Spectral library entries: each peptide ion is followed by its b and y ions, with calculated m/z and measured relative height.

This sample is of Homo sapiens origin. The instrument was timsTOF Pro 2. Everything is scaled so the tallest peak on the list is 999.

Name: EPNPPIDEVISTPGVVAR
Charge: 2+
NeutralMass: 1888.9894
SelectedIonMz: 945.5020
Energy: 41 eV
mz | int | label
----- | ----- | -----
501.31 | 490 | y5+
598.37 | 999 | y6+
699.41 | 331 | y7+
786.45 | 450 | y8+
899.53 | 595 | y9+
1127.64 | 159 | y11+
1242.67 | 536 | y12+
$$$$

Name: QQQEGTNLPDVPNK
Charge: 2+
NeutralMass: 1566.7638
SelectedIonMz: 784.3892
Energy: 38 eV
mz | int | label
----- | ----- | -----
358.21 | 677 | y3+
457.28 | 972 | y4+
669.36 | 999 | y6+
786.34 | 731 | b7+
896.48 | 530 | y8+
899.42 | 409 | b8+
$$$$

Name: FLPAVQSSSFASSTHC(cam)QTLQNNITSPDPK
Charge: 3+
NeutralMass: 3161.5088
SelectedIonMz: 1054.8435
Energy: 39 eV
mz | int | label
----- | ----- | -----
359.19 | 652 | y3+
528.32 | 999 | b5+
543.28 | 759 | y5+
656.38 | 778 | b6+
1049.99 | 622 | y19++
1089.52 | 951 | b20++
1123.53 | 838 | y20++
1354.14 | 479 | b25++
1367.64 | 688 | y25++
1403.16 | 634 | y26++
1451.69 | 843 | y27++
$$$$

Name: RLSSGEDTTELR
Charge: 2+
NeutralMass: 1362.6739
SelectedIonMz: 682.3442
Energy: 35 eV
mz | int | label
----- | ----- | -----
288.20 | 842 | y2+
619.34 | 728 | y5+
630.32 | 606 | b6+
734.37 | 742 | y6+
745.35 | 392 | b7+
846.40 | 999 | b8+
947.44 | 599 | b9+
1007.46 | 757 | y9+
1076.49 | 557 | b10+
1094.50 | 963 | y10+
$$$$

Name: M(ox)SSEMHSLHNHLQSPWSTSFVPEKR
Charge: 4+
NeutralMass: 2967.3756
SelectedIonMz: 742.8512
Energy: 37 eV
mz | int | label
----- | ----- | -----
303.21 | 192 | y2+
314.69 | 72 | y5++
388.23 | 165 | y6++
431.74 | 138 | y7++
432.26 | 133 | y3+
451.15 | 104 | b4+
482.27 | 145 | y8++
525.78 | 204 | y9++
528.72 | 137 | b9++
529.31 | 999 | y4+
582.19 | 155 | b5+
628.38 | 237 | y5+
654.27 | 203 | b11++
667.35 | 105 | y11++
710.81 | 260 | b12++
719.25 | 111 | b6+
774.84 | 150 | b13++
774.89 | 190 | y13++
775.45 | 190 | y6+
806.28 | 83 | b7+
818.35 | 119 | b14++
862.48 | 93 | y7+
899.97 | 104 | y15++
919.36 | 96 | b8+
959.92 | 108 | b16++
963.53 | 138 | y8+
1050.56 | 174 | y9+
1097.48 | 141 | b19++
1170.47 | 134 | b10+
1236.64 | 102 | y10+
$$$$

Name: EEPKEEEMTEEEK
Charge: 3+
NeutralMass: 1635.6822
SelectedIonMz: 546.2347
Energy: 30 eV
mz | int | label
----- | ----- | -----
371.67 | 750 | b6++
405.20 | 154 | y3+
534.24 | 377 | y4+
613.28 | 678 | b5+
635.29 | 609 | y5+
689.81 | 999 | y11++
766.33 | 480 | y6+
1024.41 | 279 | y8+
$$$$

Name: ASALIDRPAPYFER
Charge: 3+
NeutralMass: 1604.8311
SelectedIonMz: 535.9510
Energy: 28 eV
mz | int | label
----- | ----- | -----
343.20 | 592 | b4+
451.23 | 854 | y3+
518.27 | 501 | y8++
575.79 | 799 | y9++
614.29 | 372 | y4+
632.33 | 662 | y10++
688.87 | 928 | y11++
711.35 | 400 | y5+
724.39 | 631 | y12++
767.90 | 999 | y13++
879.44 | 329 | y7+
$$$$